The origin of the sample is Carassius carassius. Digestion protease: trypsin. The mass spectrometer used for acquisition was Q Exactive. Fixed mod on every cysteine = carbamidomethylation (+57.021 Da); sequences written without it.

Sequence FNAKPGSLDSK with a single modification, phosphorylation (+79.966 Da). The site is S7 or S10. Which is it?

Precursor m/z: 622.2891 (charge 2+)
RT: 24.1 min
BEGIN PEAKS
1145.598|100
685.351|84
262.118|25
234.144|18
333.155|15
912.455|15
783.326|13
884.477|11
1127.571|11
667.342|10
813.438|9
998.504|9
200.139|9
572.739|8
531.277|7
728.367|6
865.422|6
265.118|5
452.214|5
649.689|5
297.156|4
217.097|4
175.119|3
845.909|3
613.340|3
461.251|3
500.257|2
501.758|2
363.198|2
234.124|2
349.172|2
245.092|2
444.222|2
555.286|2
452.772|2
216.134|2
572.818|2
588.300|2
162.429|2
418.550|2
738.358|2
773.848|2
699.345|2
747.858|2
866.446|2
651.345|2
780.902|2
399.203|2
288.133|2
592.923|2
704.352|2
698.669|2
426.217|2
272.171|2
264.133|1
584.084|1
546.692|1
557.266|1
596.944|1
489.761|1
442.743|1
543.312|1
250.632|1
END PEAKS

The evidence from y2 at 234.144 and y3 at 349.172 fits S7 and not S10. The modification resides on S7; written in full, FNAKPGS[Phospho]LDSK.

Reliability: firm
Interpreted peaks: [(685.351, "y7-H3PO4"), (262.118, "b2"), (234.144, "y2"), (333.155, "b3"), (912.455, "b9-H3PO4"), (783.326, "y7"), (884.477, "y9-H3PO4"), (813.438, "y8-H3PO4"), (200.139, "int(AK)"), (531.277, "y5-H3PO4"), (461.251, "b4"), (234.124, "a2"), (349.172, "y3"), (245.092, "b2-NH3"), (444.222, "b4-NH3"), (216.134, "y2-H2O"), (588.300, "y6-H3PO4"), (442.743, "y9-H3PO4^2+")]